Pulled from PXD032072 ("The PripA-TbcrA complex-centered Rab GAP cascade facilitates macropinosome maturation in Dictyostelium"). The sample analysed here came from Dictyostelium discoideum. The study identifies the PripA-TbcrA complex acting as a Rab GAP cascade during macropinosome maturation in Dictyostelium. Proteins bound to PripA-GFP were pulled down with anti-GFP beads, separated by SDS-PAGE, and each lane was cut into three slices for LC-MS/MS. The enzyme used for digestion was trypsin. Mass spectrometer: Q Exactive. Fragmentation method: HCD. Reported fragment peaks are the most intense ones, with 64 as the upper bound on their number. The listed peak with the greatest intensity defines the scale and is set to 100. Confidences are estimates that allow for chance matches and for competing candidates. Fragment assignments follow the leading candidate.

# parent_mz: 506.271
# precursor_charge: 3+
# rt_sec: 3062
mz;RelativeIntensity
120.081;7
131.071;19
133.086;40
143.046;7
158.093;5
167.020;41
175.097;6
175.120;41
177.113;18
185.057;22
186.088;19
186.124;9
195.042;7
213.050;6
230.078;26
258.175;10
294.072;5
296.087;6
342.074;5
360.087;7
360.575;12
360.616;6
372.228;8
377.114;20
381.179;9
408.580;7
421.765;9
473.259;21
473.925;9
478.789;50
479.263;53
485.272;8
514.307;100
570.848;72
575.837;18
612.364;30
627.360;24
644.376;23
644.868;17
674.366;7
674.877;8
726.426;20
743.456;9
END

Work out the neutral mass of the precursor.
1515.791 Da, from (m/z − 1.00728) × 3.

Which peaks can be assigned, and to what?
y1-NH3 (158.093); y1 (175.120); AN internal (186.088); b2-NH3 (213.050); b2 (230.078); y4++ (258.175); b3-NH3 (360.087); y6++ (372.228); b3 (377.114); y7++ (421.765); y8++ (478.789); y9++ (514.307); y10++ (570.848); y5-NH3 (627.360); y6-NH3 (726.426); y6 (743.456)

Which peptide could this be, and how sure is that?
DNM(+15.99)LANVVEALRR (0.99)

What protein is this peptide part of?
Large ribosomal subunit protein uL16 (rpl10, Q54J69), residues 142 to 154.